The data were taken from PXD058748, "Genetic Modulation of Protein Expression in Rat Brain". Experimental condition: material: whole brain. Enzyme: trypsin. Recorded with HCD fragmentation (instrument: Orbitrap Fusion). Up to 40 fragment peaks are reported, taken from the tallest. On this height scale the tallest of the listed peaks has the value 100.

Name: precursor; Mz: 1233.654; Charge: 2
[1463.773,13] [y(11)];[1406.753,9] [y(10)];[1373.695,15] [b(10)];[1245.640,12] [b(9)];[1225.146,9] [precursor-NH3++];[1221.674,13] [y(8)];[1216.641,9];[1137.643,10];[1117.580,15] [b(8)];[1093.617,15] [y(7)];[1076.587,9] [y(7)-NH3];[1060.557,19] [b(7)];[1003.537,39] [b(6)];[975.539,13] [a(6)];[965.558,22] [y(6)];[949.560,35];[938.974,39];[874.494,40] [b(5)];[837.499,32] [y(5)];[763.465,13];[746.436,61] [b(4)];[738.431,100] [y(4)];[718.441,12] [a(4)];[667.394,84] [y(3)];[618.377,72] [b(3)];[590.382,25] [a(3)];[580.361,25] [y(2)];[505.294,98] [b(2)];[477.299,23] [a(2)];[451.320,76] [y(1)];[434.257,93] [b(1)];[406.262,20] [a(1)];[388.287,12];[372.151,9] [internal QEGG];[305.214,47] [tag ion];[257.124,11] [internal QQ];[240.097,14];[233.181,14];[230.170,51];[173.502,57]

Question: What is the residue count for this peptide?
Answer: A total of 17 residues.

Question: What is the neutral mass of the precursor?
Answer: 2465.293 Da, obtained as 2 × (m/z − 1.00728).

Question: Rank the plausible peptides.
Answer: (+304.21)-EALQQEGGQQQQVASEK(+304.21)
Assignment confidence: 0.99
Other candidates: none in contention

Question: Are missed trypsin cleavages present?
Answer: Zero missed sites.

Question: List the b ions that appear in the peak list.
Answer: b1, b2, b3, b4, b5, b6, b7, b8, b9 and b10.

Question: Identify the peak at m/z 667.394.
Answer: mz=667.394; ion=y(3); description=the last 3 residues (SEK), charge 1+

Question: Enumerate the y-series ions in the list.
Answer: y1, y2, y3, y4, y5, y6, y7, y8, y10 and y11.